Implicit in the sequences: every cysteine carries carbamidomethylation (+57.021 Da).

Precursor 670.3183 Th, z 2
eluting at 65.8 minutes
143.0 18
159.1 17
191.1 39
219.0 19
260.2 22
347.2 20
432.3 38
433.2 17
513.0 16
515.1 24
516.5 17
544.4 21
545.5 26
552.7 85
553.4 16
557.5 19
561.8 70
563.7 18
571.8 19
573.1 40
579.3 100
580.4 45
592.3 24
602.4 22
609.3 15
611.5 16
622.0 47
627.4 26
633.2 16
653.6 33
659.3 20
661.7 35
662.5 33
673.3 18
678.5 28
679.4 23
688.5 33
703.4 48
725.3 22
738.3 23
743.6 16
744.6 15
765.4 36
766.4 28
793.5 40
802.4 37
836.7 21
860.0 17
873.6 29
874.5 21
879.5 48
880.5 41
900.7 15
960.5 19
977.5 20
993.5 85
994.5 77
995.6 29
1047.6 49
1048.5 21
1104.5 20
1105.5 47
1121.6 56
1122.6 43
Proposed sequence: SMQNNSVFGDLK
Match probability: 0.99
Calculated monoisotopic mass: 1338.6238 Da | Mass error: -1.3 ppm | Bonds covered: 8 of 11 | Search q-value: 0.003 | Protein: Bromodomain-containing protein 9 (BRD9, Q9H8M2) | Organism: Homo sapiens | Neutral mass: 1338.622 Da | Peptide ends: one end was not made by the enzyme | Residues whose order the peaks leave open: S1-M2, G9-D10, L11-K12
Peak annotations:
143.0 18 (none)
159.1 17 (none)
191.1 39 (a2)
219.0 19 (b2)
260.2 22 (y2)
347.2 20 (b3)
432.3 38 (y4)
433.2 17 (none)
513.0 16 (none)
515.1 24 (none)
516.5 17 (none)
544.4 21 (none)
545.5 26 (none)
552.7 85 (none)
553.4 16 (none)
557.5 19 (none)
561.8 70 (y10++)
563.7 18 (none)
571.8 19 (none)
573.1 40 (none)
579.3 100 (y5)
580.4 45 (y5 isotope)
592.3 24 (none)
602.4 22 (none)
609.3 15 (none)
611.5 16 (none)
622.0 47 (none)
627.4 26 (none)
633.2 16 (none)
653.6 33 (none)
659.3 20 (none)
661.7 35 (prec-H2O++)
662.5 33 (none)
673.3 18 (none)
678.5 28 (y6)
679.4 23 (none)
688.5 33 (none)
703.4 48 (none)
725.3 22 (none)
738.3 23 (none)
743.6 16 (none)
744.6 15 (none)
765.4 36 (y7)
766.4 28 (none)
793.5 40 (none)
802.4 37 (none)
836.7 21 (none)
860.0 17 (none)
873.6 29 (none)
874.5 21 (none)
879.5 48 (y8)
880.5 41 (none)
900.7 15 (none)
960.5 19 (none)
977.5 20 (none)
993.5 85 (y9)
994.5 77 (none)
995.6 29 (none)
1047.6 49 (none)
1048.5 21 (none)
1104.5 20 (y10-NH3)
1105.5 47 (none)
1121.6 56 (y10)
1122.6 43 (y10 isotope)

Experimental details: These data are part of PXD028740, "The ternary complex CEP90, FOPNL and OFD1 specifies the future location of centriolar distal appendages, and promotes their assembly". Organism of origin: Homo sapiens. The sample: strain: HEK293 Flp-In T-REx; material: centrosome-nucleus complexes; extract: streptavidin pull-down (BioID). The proteins underwent trypsin digestion. MS2 spectra: CID, acquired on Orbitrap Fusion. Fragment masses are of low resolution, good to about 0.5 m/z.